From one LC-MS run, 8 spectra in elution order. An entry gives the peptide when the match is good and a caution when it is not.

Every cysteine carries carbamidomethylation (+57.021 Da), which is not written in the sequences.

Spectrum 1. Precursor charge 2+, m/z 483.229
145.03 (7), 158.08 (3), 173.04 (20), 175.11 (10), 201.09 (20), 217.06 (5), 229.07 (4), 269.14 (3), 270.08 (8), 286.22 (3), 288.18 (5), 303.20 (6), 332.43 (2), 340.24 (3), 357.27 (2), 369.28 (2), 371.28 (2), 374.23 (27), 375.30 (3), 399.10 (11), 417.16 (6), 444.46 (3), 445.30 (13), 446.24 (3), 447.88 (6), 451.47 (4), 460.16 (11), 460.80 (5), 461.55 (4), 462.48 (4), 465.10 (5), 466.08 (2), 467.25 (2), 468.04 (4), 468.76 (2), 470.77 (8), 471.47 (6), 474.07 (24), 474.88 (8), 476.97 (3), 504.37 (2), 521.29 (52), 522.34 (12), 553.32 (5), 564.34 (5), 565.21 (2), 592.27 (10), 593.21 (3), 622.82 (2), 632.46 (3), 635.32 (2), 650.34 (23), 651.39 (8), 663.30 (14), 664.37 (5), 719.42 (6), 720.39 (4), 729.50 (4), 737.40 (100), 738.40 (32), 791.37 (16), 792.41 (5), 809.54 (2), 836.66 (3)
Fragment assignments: nothing assigned
Top candidate: no reliable match
Observed mass: 964.443 Da

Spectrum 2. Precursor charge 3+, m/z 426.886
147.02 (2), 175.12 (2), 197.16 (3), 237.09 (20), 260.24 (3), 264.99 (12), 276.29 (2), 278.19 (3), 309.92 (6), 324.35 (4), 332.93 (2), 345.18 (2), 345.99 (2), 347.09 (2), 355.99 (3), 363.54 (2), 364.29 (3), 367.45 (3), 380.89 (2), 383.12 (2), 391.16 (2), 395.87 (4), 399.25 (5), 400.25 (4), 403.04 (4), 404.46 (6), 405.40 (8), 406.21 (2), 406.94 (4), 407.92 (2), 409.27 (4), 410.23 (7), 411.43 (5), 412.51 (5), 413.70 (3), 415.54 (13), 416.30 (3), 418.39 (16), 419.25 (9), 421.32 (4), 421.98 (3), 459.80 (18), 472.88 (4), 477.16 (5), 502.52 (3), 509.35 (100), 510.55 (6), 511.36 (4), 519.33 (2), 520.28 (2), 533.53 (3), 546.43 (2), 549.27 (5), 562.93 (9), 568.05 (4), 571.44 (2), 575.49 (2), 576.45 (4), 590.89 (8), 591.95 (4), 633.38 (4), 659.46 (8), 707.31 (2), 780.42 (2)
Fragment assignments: nothing assigned
Top candidate: no peptide assigned
Observed mass: 1277.636 Da

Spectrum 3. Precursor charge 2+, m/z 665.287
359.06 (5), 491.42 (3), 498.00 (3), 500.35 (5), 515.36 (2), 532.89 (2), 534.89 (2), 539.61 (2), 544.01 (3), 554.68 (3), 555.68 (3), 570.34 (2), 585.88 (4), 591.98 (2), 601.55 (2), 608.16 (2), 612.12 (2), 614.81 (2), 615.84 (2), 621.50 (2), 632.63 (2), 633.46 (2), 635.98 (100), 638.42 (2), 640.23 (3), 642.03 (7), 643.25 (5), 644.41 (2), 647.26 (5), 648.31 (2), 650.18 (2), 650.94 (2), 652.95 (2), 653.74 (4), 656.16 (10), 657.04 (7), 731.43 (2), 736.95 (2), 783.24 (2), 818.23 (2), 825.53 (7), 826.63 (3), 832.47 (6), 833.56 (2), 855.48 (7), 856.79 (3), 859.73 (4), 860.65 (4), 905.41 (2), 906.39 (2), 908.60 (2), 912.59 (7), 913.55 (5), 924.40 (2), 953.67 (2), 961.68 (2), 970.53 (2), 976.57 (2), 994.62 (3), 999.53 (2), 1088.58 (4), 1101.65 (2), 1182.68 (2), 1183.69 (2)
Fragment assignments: nothing assigned
Top candidate: none found
Observed mass: 1328.559 Da

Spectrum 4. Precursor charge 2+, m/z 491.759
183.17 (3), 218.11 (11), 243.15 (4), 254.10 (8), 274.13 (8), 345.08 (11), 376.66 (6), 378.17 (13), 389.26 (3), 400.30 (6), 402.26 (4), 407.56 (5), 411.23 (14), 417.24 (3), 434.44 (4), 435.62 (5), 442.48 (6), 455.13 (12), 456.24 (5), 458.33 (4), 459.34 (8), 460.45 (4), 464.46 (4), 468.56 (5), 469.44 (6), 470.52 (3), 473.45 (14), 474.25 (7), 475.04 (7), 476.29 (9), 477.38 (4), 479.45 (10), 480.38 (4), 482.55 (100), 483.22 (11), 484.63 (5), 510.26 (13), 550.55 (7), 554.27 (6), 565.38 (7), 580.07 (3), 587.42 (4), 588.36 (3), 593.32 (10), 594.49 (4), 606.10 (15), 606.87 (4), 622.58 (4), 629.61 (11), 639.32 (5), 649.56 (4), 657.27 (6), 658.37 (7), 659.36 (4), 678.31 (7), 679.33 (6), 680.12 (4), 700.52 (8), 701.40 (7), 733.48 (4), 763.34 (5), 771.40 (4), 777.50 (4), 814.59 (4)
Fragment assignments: nothing assigned
Top candidate: unassigned
Observed mass: 981.503 Da

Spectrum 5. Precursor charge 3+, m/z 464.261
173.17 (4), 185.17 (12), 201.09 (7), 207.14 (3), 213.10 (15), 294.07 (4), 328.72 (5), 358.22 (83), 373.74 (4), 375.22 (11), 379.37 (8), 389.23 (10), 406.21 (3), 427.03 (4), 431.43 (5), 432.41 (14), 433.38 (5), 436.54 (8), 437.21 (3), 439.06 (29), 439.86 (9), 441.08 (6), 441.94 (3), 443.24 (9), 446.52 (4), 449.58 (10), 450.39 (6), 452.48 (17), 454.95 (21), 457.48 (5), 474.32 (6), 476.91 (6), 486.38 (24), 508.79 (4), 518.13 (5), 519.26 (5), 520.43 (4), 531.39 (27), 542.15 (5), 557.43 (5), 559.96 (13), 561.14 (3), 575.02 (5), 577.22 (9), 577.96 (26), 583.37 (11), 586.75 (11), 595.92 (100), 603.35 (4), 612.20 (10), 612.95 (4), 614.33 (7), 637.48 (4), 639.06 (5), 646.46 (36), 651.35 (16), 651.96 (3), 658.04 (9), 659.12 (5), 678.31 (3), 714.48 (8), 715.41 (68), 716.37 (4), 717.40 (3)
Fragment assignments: nothing assigned
Top candidate: unassigned
Observed mass: 1389.761 Da

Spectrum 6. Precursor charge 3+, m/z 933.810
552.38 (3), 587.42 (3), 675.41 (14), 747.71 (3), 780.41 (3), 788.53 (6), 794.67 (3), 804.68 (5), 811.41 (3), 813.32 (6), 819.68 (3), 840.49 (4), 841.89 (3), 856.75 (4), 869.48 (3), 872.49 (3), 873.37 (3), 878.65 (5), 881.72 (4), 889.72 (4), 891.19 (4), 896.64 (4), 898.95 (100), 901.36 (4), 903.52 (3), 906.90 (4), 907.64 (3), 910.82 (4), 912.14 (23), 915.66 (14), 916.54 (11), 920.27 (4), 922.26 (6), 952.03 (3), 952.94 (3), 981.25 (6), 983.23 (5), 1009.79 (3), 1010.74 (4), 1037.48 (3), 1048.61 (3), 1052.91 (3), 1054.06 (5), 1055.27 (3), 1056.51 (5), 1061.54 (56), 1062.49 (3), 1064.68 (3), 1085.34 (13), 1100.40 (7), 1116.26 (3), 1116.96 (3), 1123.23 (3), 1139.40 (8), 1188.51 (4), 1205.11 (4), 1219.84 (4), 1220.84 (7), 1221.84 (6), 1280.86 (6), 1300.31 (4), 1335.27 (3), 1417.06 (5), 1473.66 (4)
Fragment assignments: nothing assigned
Top candidate: not identified
Observed mass: 2798.408 Da

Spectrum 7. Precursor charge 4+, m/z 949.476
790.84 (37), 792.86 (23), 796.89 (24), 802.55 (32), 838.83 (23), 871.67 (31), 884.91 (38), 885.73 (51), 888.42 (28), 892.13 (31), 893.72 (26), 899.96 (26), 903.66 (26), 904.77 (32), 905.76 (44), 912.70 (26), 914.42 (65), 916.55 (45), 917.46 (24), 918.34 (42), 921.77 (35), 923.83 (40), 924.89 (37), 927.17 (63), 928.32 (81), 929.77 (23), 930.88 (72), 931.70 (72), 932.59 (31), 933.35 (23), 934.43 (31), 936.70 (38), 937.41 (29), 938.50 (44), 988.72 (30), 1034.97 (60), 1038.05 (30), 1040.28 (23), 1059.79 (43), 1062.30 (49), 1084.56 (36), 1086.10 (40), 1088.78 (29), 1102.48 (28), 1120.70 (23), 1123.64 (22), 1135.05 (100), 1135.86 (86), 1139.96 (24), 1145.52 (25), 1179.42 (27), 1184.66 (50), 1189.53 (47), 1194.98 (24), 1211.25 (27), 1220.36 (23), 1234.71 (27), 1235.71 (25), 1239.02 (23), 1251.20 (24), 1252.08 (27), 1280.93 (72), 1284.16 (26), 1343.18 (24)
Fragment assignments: nothing assigned
Top candidate: no peptide assigned
Observed mass: 3793.875 Da

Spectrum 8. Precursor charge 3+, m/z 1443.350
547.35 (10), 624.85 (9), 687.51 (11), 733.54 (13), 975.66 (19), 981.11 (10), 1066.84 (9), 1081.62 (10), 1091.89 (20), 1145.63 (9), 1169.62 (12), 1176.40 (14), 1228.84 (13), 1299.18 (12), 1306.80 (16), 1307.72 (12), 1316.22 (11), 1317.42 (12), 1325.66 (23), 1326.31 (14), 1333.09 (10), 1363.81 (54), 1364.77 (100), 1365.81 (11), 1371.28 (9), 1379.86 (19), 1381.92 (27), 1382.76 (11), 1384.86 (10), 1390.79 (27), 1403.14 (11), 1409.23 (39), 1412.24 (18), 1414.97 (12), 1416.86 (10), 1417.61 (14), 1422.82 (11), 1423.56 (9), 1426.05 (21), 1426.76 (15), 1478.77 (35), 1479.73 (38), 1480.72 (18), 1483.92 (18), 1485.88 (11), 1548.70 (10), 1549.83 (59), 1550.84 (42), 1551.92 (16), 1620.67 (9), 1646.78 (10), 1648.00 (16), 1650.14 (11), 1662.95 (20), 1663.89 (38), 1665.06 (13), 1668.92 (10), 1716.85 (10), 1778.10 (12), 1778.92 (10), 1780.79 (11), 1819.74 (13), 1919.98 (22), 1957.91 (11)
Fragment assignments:
547.35 y5
733.54 y7 +GE
975.66 y9 +EL
1306.80 y12 +PSM[+15.9949]
1363.81 y13 +G
1478.77 y14 +D
1549.83 y15 +A
1662.95 y16 +L
1091.89 y20^2
1648.00 b15
1426.05 b26^2
1650.14 y31-H2O^2
1416.86 b26-H2O^2
1307.72 y12 13C
1479.73 y14 13C
1550.84 y15 13C
Top candidate: SNSGTCYNQRPIVAVGDVVEYNEILADGPSM[+15.9949]ELGEMALGR
Estimated confidence: probable
Intensity explained: 34%; Cleavages seen: 10 of 39; Observed mass: 4327.028 Da; Residues the ladder does not order: S1-V15, G16-E20, Y21-I24, P29-M31, E32-L33, G34-E35, M36-R40

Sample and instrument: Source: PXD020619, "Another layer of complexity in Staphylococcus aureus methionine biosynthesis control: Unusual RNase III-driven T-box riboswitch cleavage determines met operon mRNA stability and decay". Sample source (organism): Staphylococcus aureus subsp. aureus str. Newman. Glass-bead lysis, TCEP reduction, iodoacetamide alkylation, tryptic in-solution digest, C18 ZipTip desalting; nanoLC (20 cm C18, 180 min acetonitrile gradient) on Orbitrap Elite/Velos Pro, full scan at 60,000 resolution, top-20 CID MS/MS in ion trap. The sample: strain: Newman; material: cells; medium: chemically defined medium without methionine; treatment: methionine addition after methionine deprivation; dose: 10 mM methionine; time: 60 min after methionine addition; method: Orbitrap Elite, label-free. Cleaved with trypsin. MS/MS fragmentation: CID. Fragments were measured at unit resolution, so match them within 0.5 m/z.